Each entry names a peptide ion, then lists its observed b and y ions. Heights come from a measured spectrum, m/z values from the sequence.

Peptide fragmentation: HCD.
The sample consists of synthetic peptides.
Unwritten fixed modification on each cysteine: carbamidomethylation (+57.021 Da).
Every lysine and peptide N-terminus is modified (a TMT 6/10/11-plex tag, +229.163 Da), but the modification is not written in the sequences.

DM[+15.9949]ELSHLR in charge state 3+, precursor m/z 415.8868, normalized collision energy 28
175.119 120 y(1)
213.135 250 y(3)++
256.651 300 y(4)++
288.203 200 y(2)
313.193 170 y(5)++
345.197 150 b(1)
377.714 10 y(6)++
425.262 420 y(3)
451.232 30 y(7)++
479.729 30 b(6)++
492.233 240 b(2)
512.294 999 y(4)
536.271 10 b(7)++
621.275 549 b(3)
625.378 100 y(5)
734.359 50 b(4)
754.421 10 y(6)
821.391 30 b(5)

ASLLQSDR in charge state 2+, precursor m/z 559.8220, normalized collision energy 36
175.119 999 y(1)
290.146 40 y(2)
301.207 200 b(1)
377.178 50 y(3)
388.239 190 b(2)
501.323 539 b(3)
505.237 40 y(4)
614.407 559 b(4)
618.321 90 y(5)
731.405 80 y(6)
742.466 290 b(5)
818.437 260 y(7)
829.498 90 b(6)
944.525 500 b(7)

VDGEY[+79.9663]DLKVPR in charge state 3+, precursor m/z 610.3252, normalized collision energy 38
175.119 210 y(1)
272.172 549 y(2)
329.239 160 b(1)
364.753 90 y(4)++
371.240 140 y(3)
421.295 999 y(5)++
444.266 559 b(2)
478.808 30 y(6)++
501.287 50 b(3)
600.323 100 y(7)++
630.330 130 b(4)
693.355 380 y(9)++
728.498 20 y(4)
729.868 300 b(8)++
750.868 120 y(10)++
779.402 190 b(9)++
827.928 90 b(10)++
841.582 20 y(5)
873.359 10 b(5)
988.386 160 b(6)
1101.470 20 b(7)

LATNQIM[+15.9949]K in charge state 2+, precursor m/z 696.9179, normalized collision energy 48
343.254 999 b(1)
376.276 380 y(1)
414.291 589 b(2)
515.339 250 b(3)
523.311 10 y(2)
629.382 280 b(4)
757.441 250 b(5)
870.525 40 b(6)

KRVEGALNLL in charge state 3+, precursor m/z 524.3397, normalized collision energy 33
132.102 70 y(1)
245.186 50 y(2)
486.324 20 b(4)++
550.353 50 b(6)++
606.895 160 b(7)++
663.917 999 b(8)++
720.459 140 b(9)++

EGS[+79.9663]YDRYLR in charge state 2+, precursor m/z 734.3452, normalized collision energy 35
175.119 909 y(1)
288.203 200 y(2)
304.187 70 y(4)++
359.213 999 b(1)
416.234 579 b(2)
451.266 679 y(3)
861.323 90 b(5)

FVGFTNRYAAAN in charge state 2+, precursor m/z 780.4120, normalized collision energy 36
133.061 180 y(1)
204.098 120 y(2)
275.135 30 y(3)
346.172 20 y(4)
377.239 999 b(1)
476.307 400 b(2)
526.298 290 b(7)++
533.328 230 b(3)
607.830 90 b(8)++
643.348 190 b(9)++
678.867 320 b(10)++
680.397 330 b(4)
714.385 280 b(11)++
779.379 50 y(7)
781.445 190 b(5)
880.427 50 y(8)
895.488 70 b(6)
1027.496 30 y(9)
1084.517 170 y(10)
1183.585 150 y(11)

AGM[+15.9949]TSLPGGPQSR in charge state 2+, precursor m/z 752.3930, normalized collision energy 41
175.119 569 y(1)
262.151 150 y(2)
301.207 589 b(1)
349.683 20 y(7)++
358.229 390 b(2)
390.210 20 y(3)
487.262 150 y(4)
500.265 20 y(10)++
505.264 50 b(3)
544.284 120 y(5)
606.312 40 b(4)
693.344 150 b(5)
698.358 999 y(7)
806.428 130 b(6)
811.442 200 y(8)
898.474 889 y(9)
960.502 10 b(8)
999.522 220 y(10)
1017.524 20 b(9)

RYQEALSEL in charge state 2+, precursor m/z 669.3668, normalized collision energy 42
132.102 220 y(1)
261.145 20 y(2)
348.177 20 y(3)
386.271 160 b(1)
403.722 999 b(4)++
439.240 819 b(5)++
495.782 320 b(6)++
539.298 220 b(7)++
549.335 120 b(2)
603.819 90 b(8)++
677.393 50 b(3)
789.399 370 y(7)
806.436 340 b(4)
877.473 270 b(5)
990.557 70 b(6)
1077.589 40 b(7)
1206.632 10 b(8)

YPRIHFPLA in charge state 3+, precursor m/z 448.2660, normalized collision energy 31
300.192 30 y(3)
323.697 10 b(3)++
448.769 470 b(5)++
522.303 999 b(6)++
570.829 30 b(7)++
627.371 50 b(8)++

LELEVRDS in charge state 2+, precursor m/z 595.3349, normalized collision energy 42
106.050 50 y(1)
221.077 80 y(2)
343.254 270 b(1)
377.178 80 y(3)
472.297 609 b(2)
476.246 619 y(4)
485.300 90 b(6)++
542.814 170 b(7)++
585.381 559 b(3)
605.289 60 y(5)
714.424 999 b(4)
718.373 190 y(6)
813.492 110 b(5)
847.416 160 y(7)

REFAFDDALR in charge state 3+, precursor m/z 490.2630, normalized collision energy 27
175.119 300 y(1)
193.639 30 b(1)++
258.161 90 b(2)++
288.203 20 y(2)
331.695 30 b(3)++
359.240 440 y(3)
367.213 60 b(4)++
368.685 40 y(6)++
440.748 50 b(5)++
474.267 290 y(4)
498.261 589 b(6)++
555.775 999 b(7)++
589.294 170 y(5)
591.293 450 b(8)++
647.835 260 b(9)++
736.362 100 y(6)
807.400 20 y(7)
954.468 30 y(8)

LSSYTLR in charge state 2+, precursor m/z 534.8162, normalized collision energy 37
175.119 999 y(1)
288.203 70 y(2)
343.254 270 b(1)
389.251 30 y(3)
430.286 110 b(2)
517.318 290 b(3)
639.346 100 y(5)
680.382 440 b(4)
726.378 370 y(6)
781.429 649 b(5)
894.513 170 b(6)